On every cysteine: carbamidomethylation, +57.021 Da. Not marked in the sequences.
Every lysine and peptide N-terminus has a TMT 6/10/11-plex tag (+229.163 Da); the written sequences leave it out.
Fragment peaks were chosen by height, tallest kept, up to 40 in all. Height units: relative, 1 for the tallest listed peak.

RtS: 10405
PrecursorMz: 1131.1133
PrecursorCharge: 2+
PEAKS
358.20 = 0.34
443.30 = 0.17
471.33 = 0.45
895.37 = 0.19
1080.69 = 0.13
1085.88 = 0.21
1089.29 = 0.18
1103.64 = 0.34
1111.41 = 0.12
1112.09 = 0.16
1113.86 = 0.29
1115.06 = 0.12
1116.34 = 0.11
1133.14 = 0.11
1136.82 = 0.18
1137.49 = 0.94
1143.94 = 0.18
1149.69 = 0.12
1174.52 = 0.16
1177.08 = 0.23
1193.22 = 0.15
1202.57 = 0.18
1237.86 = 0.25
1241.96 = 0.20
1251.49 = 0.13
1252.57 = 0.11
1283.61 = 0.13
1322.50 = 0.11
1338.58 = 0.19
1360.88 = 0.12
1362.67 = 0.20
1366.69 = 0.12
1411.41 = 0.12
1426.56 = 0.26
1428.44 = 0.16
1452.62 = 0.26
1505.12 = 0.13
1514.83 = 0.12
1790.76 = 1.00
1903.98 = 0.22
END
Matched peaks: 895.37 y(8), 1137.49 y(10) +LE, 1252.57 y(11) +D, 1452.62 y(13) +SL, 1790.76 y(16) +PLQ, 1903.98 y(17) +I, 358.20 b(1) +Q, 471.33 b(2) +I, 1366.69 b(10), 443.30 a(2)
Possible peptides:
1) QIPLQSLDLEFGSGFQPR	probable
PTMs: only the fixed ones | Elemental formula: C100[13C]4H162N25[15N]O30 | Calculated monoisotopic mass: 2260.2055 Da | Error: +2.9 ppm | Explained intensity: 43% | Cleavages seen: 6 of 17 | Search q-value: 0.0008 | Source protein: ER membrane protein complex subunit 1 (EMC1, Q8N766) | Residues whose order the peaks leave open: P3-Q5, S6-L7, L9-E10, F11-R18

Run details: Sample from Homo sapiens. The digest was prepared with trypsin. Acquisition: CID on Orbitrap Fusion. Fragments were measured at unit resolution, so match them within 0.5 m/z.